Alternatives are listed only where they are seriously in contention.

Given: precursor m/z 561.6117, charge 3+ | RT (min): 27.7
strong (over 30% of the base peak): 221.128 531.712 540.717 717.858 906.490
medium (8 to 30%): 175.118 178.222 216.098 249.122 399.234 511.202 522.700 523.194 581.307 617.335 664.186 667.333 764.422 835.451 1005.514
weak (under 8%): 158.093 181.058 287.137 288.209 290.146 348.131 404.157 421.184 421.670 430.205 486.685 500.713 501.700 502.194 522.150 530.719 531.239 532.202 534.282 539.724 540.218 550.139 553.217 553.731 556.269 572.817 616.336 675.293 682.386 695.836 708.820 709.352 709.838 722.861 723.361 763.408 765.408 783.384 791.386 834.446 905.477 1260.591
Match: TFTGDRPSSSILMDR (0.99)
Modifications: none
Calculated mass: 1681.8094 Da
Share of listed intensity explained: 39%
Cleavages seen: 8 of 14
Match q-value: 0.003
From protein: Uncharacterized protein (I4F81_005154, A0ACC3BY12)
Location: 470-484
Explained peaks:
* 158.09 = y1-NH3
* 175.12 = y1
* 221.13 = a2
* 249.12 = b2
* 290.15 = y2
* 404.16 = y3-NH3
* 421.18 = y3
* 430.21 = internal TGDR
* 581.31 = y10²⁺
* 667.33 = y12²⁺
* 709.35 = y13-NH3²⁺
* 717.86 = y13²⁺
* 791.39 = y14²⁺
* 1005.51 = y9

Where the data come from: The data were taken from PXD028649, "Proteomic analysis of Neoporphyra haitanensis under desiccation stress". organism=Pyropia haitanensis. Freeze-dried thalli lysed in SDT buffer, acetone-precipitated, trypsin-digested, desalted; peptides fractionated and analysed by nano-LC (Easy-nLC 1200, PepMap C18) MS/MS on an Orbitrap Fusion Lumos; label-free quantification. Experimental condition: material: thalli; treatment: hydrated (control). The peptides come from proteins digested with trypsin. Acquisition details: instrument Orbitrap Fusion Lumos, fragmentation HCD.